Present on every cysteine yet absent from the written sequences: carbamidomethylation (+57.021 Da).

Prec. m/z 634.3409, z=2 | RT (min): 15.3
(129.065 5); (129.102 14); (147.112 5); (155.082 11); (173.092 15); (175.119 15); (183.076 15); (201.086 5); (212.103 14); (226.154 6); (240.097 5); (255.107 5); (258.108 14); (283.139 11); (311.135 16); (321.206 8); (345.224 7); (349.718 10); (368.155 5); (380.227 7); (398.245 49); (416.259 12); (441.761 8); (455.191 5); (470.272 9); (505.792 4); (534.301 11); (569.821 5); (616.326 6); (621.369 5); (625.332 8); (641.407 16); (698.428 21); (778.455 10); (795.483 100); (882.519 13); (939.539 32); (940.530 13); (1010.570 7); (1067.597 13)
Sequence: EAGAGSPGPKAGLR
Posterior probability: 99%
Other possibilities: none in contention
Elemental formula: C53H90N18O18
Theoretical neutral mass: 1266.6680 Da
Error: -0.6 ppm
Fragment assignments: int AG (129.065), int PG (155.082), a2 (173.092), y1 (175.119), b2-18 (183.076), b2 (201.086), int PK (226.154), b3-18 (240.097), b3 (258.108), b4-18 (311.135), y3 (345.224), y7^2 (349.718), b5-18 (368.155), int PGPK (380.227), y8^2 (398.245), y4 (416.259), y9^2 (441.761), b6-18 (455.191), y10^2 (470.272), y11^2 (505.792), y12^2 (534.301), y13^2 (569.821), precursor-18^2 (625.332), y6 (641.407), y7 (698.428), y8-17 (778.455), y8 (795.483), y9 (882.519), y10 (939.539), y11 (1010.570), y12 (1067.597)

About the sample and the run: The method of fragmentation was HCD. The sample consists of synthetic peptides.